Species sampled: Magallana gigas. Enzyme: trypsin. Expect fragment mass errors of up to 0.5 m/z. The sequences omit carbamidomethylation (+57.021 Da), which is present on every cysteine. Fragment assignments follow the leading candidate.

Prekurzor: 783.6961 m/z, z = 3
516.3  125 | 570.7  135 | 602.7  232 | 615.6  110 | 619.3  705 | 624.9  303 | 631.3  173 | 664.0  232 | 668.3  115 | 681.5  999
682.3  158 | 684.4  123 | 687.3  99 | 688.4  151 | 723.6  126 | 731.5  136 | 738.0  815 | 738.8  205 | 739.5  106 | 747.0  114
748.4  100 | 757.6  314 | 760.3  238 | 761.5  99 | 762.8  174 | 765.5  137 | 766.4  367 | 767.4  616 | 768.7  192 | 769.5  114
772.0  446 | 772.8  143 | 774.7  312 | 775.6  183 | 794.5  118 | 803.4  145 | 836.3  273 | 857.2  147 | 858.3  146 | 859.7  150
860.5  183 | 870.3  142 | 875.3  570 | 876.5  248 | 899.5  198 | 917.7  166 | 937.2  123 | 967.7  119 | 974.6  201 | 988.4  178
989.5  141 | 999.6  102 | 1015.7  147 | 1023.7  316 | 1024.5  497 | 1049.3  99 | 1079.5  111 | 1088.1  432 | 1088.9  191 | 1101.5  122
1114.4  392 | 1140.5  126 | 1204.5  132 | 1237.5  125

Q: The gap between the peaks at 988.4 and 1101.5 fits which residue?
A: They sit 113.1 apart, and that matches leucine or isoleucine (L/I) (residue mass 113.1).

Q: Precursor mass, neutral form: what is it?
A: 2348.066 Da, obtained as 3 × (m/z − 1.00728).

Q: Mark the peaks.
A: 681.5 [b12++], 738.0 [b13++], 875.3 [y7], 1088.1 [b19++], 624.9 [b11++], 876.5 [y7 iso1], 760.3 [y6], 974.6 [b17++], 988.4 [y8], 631.3 [y5], 917.7 [b16++], 989.5 [y8 iso1], 516.3 [y4], 1101.5 [y9]

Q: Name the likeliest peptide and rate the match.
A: EGRPSGECFVELIDEDNVQR
Probability correct: 99%